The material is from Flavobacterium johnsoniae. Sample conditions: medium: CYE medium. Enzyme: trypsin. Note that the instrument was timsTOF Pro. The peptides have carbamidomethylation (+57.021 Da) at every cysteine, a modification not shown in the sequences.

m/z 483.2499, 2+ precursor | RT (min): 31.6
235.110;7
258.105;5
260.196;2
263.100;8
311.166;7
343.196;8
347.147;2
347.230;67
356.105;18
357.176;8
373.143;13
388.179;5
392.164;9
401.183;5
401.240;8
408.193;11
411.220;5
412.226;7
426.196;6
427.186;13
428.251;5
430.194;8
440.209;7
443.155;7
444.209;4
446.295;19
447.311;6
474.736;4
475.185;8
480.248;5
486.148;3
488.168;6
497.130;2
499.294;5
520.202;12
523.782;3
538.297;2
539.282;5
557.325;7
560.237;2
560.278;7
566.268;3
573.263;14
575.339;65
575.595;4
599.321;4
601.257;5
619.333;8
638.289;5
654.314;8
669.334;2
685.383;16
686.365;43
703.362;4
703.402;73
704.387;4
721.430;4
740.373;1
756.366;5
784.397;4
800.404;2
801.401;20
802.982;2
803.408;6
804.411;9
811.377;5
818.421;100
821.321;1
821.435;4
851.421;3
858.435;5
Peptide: FDQEVSLK (99%)
PTMs: none; Precursor mass error: -1.4 ppm; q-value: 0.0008; Taxon: Flavobacterium johnsoniae; Peptide ends: one end was not made by the enzyme; Order not shown by the fragments: L7-K8
Ions assigned: {"235.110": "a2", "258.105": "internal QE", "260.196": "y2", "263.100": "b2", "343.196": "y6-H2O++", "347.230": "y3", "357.176": "internal QEV", "444.209": "internal QEVS", "446.295": "y4", "474.736": "p-NH3++", "520.202": "b4", "557.325": "y5-H2O", "575.339": "y5", "601.257": "b5-H2O", "685.383": "y6-H2O", "686.365": "y6-NH3", "703.402": "y6", "800.404": "y7-H2O", "801.401": "y7-NH3", "818.421": "y7"}